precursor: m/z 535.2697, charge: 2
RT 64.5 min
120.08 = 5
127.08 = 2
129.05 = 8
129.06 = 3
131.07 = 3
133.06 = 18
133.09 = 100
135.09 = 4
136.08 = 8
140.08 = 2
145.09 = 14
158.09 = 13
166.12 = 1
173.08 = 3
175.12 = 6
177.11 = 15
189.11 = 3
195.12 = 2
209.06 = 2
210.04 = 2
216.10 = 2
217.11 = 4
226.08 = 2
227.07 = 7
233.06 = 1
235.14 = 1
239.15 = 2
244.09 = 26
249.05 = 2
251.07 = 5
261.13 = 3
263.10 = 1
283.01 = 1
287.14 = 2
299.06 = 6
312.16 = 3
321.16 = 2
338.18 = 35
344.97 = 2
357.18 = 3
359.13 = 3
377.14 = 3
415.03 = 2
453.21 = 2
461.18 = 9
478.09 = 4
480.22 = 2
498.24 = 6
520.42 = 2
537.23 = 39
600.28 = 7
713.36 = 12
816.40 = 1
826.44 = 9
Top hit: DQILFDYR
Confidence: 99%
Mods: none
Error: +0.8 ppm
Bond coverage: 6 of 7
Protein match: 3-methyl-2-oxobutanoate dehydrogenase (2-methylpropanoyl-transferring) (GCM10007049_32860, A0A918QAA8)
Position in protein: 19-26
Organism: Echinicola pacifica
Measured neutral mass: 1068.525 Da
Residues whose order the peaks leave open: D1-Q2
Peaks accounted for: 120.08 is Imm-F; 136.08 is Imm-Y; 158.09 is y1-NH3; 175.12 is y1; 216.10 is a2; 226.08 is b2-H2O; 227.07 is b2-NH3; 244.09 is b2; 321.16 is y2-NH3; 338.18 is y2; 357.18 is b3; 453.21 is y3; 600.28 is y4; 713.36 is y5; 826.44 is y6

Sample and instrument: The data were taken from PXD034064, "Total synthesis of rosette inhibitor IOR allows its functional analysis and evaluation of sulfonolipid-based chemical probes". Protein cleavage by trypsin.